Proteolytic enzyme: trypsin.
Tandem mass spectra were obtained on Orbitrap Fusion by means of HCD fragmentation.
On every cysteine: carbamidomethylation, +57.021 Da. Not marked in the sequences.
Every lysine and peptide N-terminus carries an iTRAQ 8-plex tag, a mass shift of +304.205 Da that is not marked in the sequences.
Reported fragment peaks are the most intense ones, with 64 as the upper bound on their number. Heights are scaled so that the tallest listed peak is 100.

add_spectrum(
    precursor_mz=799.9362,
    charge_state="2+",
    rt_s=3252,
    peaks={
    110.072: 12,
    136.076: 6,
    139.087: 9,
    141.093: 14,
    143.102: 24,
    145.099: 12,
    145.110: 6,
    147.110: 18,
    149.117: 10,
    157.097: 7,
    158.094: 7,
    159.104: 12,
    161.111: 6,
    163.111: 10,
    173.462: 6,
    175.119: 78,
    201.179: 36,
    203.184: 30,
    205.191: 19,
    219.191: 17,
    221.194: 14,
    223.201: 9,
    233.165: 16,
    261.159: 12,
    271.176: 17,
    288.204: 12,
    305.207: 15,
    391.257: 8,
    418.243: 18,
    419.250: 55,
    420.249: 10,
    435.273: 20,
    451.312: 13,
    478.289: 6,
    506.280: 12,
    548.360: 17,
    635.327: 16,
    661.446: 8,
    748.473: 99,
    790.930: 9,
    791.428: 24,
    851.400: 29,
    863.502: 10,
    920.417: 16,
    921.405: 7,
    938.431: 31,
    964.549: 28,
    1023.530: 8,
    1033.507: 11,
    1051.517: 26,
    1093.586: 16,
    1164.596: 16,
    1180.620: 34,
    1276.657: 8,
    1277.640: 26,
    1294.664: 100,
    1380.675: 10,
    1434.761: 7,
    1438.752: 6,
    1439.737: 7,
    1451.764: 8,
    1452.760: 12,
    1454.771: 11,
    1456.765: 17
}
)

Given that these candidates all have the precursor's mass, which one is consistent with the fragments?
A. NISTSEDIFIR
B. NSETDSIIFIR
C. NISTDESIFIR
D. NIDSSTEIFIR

NSETDSIIFIR, listed as B.

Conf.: very high
Fragment matches: y1 +R at 175.119, y2 +I at 288.204, y3 +F at 435.273, y4 +I at 548.360, y5 +I at 661.446, y6 +S at 748.473, y7 +D at 863.502, y8 +T at 964.549, y9 +E at 1093.586, y10 +S at 1180.620, b1 +N at 419.250, b2 +S at 506.280, b3 +E at 635.327, b5 +TD at 851.400, b6 +S at 938.431, b7 +I at 1051.517, b8 +I at 1164.596, y1-17 at 158.094, y2-17 at 271.176, y3-17 at 418.243, b6-18 at 920.417, b6-17 at 921.405, b7-18 at 1033.507, b9-17 at 1294.664, a1 at 391.257, a2 at 478.289, a7 at 1023.530, p-18^2+ at 790.930, p-17^2+ at 791.428, int(IF-28) at 233.165, int(IF) at 261.159